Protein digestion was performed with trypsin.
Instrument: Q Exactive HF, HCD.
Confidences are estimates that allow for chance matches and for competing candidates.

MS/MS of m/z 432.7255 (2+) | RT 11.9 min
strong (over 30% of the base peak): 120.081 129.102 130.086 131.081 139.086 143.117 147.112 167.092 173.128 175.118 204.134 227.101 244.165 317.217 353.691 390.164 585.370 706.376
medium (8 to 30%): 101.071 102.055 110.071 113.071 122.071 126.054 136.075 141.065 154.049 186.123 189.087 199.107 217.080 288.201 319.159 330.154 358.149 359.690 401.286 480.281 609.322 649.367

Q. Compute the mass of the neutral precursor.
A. 863.436 Da [(m/z − 1.00728) × 2].

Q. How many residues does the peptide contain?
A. Residue count: 7.

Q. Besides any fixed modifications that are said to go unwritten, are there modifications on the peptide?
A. Yes - carbamidomethylation on the N-terminus.

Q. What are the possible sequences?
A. [Carbamidomethyl]-TPEYLGK
Reliability: high, 90%

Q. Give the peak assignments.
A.
102.055  E immonium
129.102  y1-H2O
130.086  y1-NH3
131.081  a1
136.075  Y immonium
147.112  y1
186.123  y2-H2O
204.134  y2
317.217  y3
353.691  y6 2+
390.164  int PEY
480.281  y4
609.322  y5
706.376  y6

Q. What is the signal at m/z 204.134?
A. Peak m/z 204.134 -> y2: the last 2 residues (GK), charge 1+.